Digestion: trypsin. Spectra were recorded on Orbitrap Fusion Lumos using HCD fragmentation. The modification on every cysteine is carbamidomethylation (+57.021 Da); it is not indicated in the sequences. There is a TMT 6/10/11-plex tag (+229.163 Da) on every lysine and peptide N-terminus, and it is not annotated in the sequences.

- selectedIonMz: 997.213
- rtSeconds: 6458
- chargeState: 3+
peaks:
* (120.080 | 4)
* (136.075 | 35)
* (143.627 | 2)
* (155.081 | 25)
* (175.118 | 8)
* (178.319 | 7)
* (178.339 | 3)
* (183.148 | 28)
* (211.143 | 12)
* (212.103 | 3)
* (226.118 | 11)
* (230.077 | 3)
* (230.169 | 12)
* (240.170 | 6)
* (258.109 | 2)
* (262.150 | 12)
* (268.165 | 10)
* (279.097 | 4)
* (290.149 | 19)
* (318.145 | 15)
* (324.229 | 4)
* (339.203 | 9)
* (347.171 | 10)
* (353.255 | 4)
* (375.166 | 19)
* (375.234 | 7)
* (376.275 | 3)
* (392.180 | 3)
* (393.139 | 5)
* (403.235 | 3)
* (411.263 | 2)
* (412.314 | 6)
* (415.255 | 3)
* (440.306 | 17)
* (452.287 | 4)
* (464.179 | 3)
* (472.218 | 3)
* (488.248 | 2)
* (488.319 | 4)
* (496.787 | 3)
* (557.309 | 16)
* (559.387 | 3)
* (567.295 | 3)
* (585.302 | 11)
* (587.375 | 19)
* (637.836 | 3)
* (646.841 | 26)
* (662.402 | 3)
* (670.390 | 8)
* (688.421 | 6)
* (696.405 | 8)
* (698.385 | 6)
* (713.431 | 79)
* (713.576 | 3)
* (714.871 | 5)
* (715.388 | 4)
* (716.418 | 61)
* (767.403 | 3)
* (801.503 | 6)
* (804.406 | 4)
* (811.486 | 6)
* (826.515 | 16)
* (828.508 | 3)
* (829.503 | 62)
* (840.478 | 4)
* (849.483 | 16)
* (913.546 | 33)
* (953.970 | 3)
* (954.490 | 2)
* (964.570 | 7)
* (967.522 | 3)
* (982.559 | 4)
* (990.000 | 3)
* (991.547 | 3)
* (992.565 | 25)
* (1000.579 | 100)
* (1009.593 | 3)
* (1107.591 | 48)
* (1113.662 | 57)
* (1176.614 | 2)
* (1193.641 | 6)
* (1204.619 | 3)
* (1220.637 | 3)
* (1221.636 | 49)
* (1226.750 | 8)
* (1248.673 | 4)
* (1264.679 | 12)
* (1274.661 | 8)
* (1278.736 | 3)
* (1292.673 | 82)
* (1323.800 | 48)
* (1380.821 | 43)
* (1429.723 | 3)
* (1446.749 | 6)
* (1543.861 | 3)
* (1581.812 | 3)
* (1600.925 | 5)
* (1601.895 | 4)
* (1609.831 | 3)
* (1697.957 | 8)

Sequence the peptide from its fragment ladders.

The neutral mass of the precursor (m/z 997.213, 3+) is 2988.617 Da.

With water plus a proton (19.018) as the starting point, the y ladder from the C-terminus reads:
y1 175.118: +156.100 = R
y2 262.150: +87.032 = S
y3 375.234: +113.084 = L/I
y4 488.319: +113.085 = L/I
y6 713.431: +225.112 = a gap, perhaps P + Q
y7 826.515: +113.084 = L/I
y8 913.546: +87.031 = S
y9 1000.579: +87.033 = S
y10 1113.662: +113.083 = L/I
y11 1226.750: +113.088 = L/I
y12 1323.800: +97.050 = P
y13 1380.821: +57.021 = G
y? 1697.957: +317.136 = a gap, perhaps M + W
How far from the last y ion to MH+? 1291.67 = a gap, not read here

The b ions, taken from the N-terminus, build up from a proton (1.007):
b2 440.306: +439.299 = a gap, perhaps L/I + P, after taking off the terminal +229.16
b3 587.375: +147.069 = F
b4 716.418: +129.043 = E
b5 829.503: +113.085 = L/I
b6 992.565: +163.062 = Y
b7 1107.591: +115.026 = D
b8 1221.636: +114.045 = N
b9 1292.673: +71.037 = A
b11 1446.749: +154.076 = a gap, perhaps G + P

The complement of y 1380.821 lies 163.06 from b 1446.749: Y

Together the steps give <gap 439.299>FELYDNA<gap 154.076>YGPLLSSL<gap 225.112>LLSR, with each open stretch written as its mass. Each L may be isoleucine.

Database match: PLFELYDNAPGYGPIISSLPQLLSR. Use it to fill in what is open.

The gap of 439.299 is (tmt)-PL, calculated 439.300.
The gap of 154.076 is PG, calculated 154.074.
The gap of 225.112 is PQ, calculated 225.111.
The peptide's calculated mass is 2988.616 Da.

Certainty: 0.99
Interpreted peaks: 120.080 -> immonium F | 136.075 -> immonium Y | 155.081 -> internal PG | 175.118 -> y1 | 183.148 -> internal PI-CO | 211.143 -> internal PI | 226.118 -> internal PQ | 230.077 -> internal DN | 230.169 -> tag ion | 262.150 -> y2 | 268.165 -> internal GPI | 279.097 -> internal YD | 318.145 -> internal PGY | 324.229 -> internal PII | 339.203 -> internal LPQ | 375.166 -> internal PGYG | 375.234 -> y3 | 392.180 -> internal LYD | 393.139 -> internal YDN | 411.263 -> internal PIIS | 412.314 -> a2 | 440.306 -> b2 | 452.287 -> internal LPQL | 464.179 -> internal YDNA | 472.218 -> internal PGYGP | 488.319 -> y4 | 585.302 -> internal PGYGPI | 587.375 -> b3 | 662.402 -> y12++ | 688.421 -> a4 | 696.405 -> y6-NH3 | 713.431 -> y6 | 716.418 -> b4 | 801.503 -> a5 | 811.486 -> b5-H2O | 826.515 -> y7 | 829.503 -> b5 | 840.478 -> y16-H2O++ | 849.483 -> y16++ | 913.546 -> y8 | 964.570 -> a6 | 982.559 -> y9-H2O | 992.565 -> b6 | 1000.579 -> y9 | 1107.591 -> b7 | 1113.662 -> y10 | 1193.641 -> a8 | 1204.619 -> b8-NH3 | 1221.636 -> b8 | 1226.750 -> y11 | 1264.679 -> a9 | 1274.661 -> b9-H2O | 1292.673 -> b9 | 1323.800 -> y12 | 1380.821 -> y13 | 1429.723 -> b11-NH3 | 1446.749 -> b11 | 1697.957 -> y16